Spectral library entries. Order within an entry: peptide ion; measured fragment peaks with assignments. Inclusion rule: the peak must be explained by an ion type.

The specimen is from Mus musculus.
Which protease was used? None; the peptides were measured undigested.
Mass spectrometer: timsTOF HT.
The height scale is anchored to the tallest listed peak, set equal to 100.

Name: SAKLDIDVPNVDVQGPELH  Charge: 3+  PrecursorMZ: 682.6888
344.145   9 [internal-DID] | 421.733   13 [b8++]
426.196   20 [internal-DVPN] | 461.253   8 [b9-H2O++]
470.258   9 [b9++] | 495.259   12 [y4+]
525.268   39 [internal-PNVDV] | 552.280   68 [y5+]
602.797   14 [y11++] | 628.365   16 [b6+]
634.337   7 [b12++] | 663.312   33 [y6-NH3+]
680.337   28 [y6+] | 743.392   26 [b7+]
776.403   8 [b15++] | 779.404   39 [y7+]
842.464   100 [b8+] | 894.430   27 [y8+]
976.486   8 [y9-NH3+] | 993.506   11 [y9+]
Confidence in the match: 0.99